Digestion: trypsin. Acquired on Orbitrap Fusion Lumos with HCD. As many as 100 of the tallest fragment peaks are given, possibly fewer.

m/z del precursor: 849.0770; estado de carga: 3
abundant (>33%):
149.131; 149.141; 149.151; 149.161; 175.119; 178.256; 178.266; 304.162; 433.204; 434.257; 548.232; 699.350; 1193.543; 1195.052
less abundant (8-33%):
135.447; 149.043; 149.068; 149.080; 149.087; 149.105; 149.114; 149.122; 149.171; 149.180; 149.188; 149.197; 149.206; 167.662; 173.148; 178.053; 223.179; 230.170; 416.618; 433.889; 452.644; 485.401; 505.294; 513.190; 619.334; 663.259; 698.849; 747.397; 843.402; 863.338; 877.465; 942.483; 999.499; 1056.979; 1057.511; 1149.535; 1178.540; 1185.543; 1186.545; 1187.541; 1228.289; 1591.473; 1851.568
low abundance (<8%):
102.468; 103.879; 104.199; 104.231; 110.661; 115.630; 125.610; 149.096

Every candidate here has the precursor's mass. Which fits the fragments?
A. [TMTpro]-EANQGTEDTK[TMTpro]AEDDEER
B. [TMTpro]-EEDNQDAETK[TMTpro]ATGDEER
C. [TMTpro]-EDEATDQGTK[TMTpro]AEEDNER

A fits best. b and y ions matched: 14 for A, 6 for B and 4 for C.

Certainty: high
Fragment matches: 175.119 y1; 304.162 y2; 433.204 y3; 434.257 b1; 505.294 b2; 548.232 y4; 619.334 b3; 663.259 y5; 698.849 y9++; 699.350 y9++ iso1; 747.397 b4; 843.402 precursor-NH3+++; 863.338 y7; 877.465 b11++; 999.499 b13++; 1149.535 b8